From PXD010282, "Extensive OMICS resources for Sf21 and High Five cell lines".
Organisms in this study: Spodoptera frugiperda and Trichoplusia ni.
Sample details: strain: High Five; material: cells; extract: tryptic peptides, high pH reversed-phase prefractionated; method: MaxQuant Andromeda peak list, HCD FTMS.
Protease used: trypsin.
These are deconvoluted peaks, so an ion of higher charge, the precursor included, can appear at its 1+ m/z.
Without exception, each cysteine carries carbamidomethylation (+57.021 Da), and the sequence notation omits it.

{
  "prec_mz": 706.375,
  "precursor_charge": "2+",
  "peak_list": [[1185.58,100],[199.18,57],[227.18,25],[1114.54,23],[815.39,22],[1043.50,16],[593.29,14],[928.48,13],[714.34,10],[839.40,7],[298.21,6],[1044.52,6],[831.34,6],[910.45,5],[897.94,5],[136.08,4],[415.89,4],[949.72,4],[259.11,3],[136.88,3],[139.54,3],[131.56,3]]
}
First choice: LIAADLTTHEAEK
P(correct): 0.99
Elemental formula: C61H102N16O22
Backbone bonds with an ion: 6 of 12
Source protein: Eukaryotic translation initiation factor 2D (LOC113502877, A0A7E5WI95)
Location: 245-257
Precursor neutral mass: 1410.735 Da
Identified fragments: y6 (714.34), y7 (815.39), y8 (928.48), y9 (1043.50), y10 (1114.54), y11 (1185.58), y11 2+ (593.29), b2 (227.18), b3 (298.21), a2 (199.18)